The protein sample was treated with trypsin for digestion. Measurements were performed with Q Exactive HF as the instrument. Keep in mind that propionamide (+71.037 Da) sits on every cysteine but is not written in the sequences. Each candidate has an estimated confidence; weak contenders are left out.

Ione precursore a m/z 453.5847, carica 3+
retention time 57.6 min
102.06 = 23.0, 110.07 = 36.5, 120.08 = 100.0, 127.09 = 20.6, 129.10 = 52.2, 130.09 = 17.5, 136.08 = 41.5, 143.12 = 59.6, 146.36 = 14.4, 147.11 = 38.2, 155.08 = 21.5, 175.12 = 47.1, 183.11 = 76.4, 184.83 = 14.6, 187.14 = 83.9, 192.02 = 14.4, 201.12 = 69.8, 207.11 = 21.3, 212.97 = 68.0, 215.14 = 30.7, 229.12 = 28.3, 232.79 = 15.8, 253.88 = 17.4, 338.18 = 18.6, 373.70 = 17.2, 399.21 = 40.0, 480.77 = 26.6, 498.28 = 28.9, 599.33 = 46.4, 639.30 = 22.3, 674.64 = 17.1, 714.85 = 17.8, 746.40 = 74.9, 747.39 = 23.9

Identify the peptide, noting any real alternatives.
EVGITLFTVSHR (confident)

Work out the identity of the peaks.
a(1) (102.06); imm(H) (110.07); imm(F) (120.08); y(1) (175.12); internal IT-CO (187.14); a(2) (201.12); internal IT (215.14); b(2) (229.12); y(6)++ (373.70); y(3) (399.21); y(8)++ (480.77); y(4) (498.28); y(5) (599.33); y(6) (746.40)

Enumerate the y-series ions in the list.
y1, y3, y4, y5, y6 and y8.

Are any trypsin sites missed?
No, none.

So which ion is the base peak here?
The ion imm(F) gives the peak at m/z 120.08; it corresponds to the immonium ion of phenylalanine.

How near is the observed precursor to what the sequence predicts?
-2.3 ppm, based on a calculated m/z of 453.5857.